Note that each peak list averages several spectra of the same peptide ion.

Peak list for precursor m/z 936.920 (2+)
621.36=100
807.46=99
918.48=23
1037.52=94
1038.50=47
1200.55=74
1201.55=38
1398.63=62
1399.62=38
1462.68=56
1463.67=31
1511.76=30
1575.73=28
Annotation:
m/z 621.36: y5
m/z 807.46: y6 +W
m/z 1037.52: y8 +TE
m/z 1200.55: y9 +Y
m/z 1462.68: y11 +DM[Oxidation]
m/z 1575.73: y12 +L
m/z 918.48: y7-H2O
m/z 1038.50: y8 isotope
m/z 1201.55: y9 isotope
m/z 1463.67: y11 isotope
What it could be:
  VVVLDM[Oxidation]YTEWC[Carbamidomethyl]GPC[Carbamidomethyl]K (good)
Formula: C82H125N19O25S3 | Bonds covered: 6 of 14

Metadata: Species sampled: Zea mays. The peptide ions were fragmented by HCD. Fragment tolerance: 0.5 m/z.